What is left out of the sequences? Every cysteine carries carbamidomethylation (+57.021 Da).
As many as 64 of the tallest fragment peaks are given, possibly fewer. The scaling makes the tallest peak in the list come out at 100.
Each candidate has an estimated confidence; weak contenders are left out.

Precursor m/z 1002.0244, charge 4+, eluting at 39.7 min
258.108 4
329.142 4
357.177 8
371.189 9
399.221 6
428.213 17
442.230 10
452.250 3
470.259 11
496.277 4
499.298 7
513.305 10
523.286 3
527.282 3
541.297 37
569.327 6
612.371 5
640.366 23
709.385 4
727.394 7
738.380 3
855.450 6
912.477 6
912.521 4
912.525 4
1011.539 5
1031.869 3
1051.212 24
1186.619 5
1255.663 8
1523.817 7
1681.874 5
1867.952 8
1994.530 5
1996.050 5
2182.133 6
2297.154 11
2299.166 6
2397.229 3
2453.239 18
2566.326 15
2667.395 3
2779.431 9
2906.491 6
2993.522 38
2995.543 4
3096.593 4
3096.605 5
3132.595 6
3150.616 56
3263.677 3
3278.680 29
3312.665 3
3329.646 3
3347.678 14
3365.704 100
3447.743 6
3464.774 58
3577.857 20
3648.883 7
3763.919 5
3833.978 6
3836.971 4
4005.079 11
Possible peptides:
* AVADALVSQGVSQNVLGVDWKGESAPAVATGDGVKEPLNR | 99%
Mods: none
Elemental formula: C173H282N50O59
Calculated monoisotopic mass: 4004.0603 Da
Explained intensity: 68%
Bonds covered: 20 of 39
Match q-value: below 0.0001
Taxon: Caulobacter vibrioides
Residues the ladder does not order: A1-A3, S12-Q13, N14-V15, G17-V18, G22-E23, S24-A25, P26-D32, G33-E36, P37-R40
Ion assignments: 3365.70 y33; 3464.77 y34; 541.30 b6; 3278.68 y32; 640.37 b7; 3577.86 y35; 2453.24 y24; 428.21 b5; 2566.33 y25; 3347.68 y33-H2O; 4005.08 precursor; 2297.15 y22; 513.31 a6; 2779.43 y27; 371.19 internal ADAL; 1867.95 y19; 357.18 b4; 1523.82 y15; 727.39 b8; 499.30 y4; 3648.88 y36; 912.48 b10; 855.45 b9; 399.22 internal DALV; 3447.74 y34-NH3; 2182.13 y21; 612.37 a7; 1996.05 y20; 1681.87 y17; 3763.92 y37; 1011.54 b11; 329.14 internal GDGV; 709.39 b8-H2O; 258.11 internal ADA; 912.53 y8; 1031.87 y30³⁺; 523.29 b6-H2O

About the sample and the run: Sample from Caulobacter vibrioides NA1000. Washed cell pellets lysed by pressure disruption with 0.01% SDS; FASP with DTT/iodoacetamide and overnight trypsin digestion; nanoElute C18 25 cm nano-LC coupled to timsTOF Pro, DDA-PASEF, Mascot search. Conditions of this sample: strain: NA1000; material: whole cells. Protease: trypsin. Instrument = timsTOF Pro.